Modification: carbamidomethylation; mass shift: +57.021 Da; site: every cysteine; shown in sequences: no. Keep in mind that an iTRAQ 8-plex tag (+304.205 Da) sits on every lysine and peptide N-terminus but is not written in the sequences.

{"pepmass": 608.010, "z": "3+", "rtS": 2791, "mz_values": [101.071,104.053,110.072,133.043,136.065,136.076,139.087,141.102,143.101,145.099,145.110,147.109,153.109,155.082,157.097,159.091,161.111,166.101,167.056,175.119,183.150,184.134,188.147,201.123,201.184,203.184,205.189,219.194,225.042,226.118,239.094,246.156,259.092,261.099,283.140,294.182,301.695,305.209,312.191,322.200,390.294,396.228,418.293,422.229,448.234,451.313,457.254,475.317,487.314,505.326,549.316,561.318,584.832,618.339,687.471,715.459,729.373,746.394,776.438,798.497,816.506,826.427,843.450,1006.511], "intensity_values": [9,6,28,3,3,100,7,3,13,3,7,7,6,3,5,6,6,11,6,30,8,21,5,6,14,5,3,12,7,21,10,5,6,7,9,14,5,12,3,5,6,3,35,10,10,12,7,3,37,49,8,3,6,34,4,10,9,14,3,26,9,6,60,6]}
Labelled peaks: -
Best candidate: no peptide assigned

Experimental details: Digestion was done with trypsin. Mass spectrometer used: Q Exactive.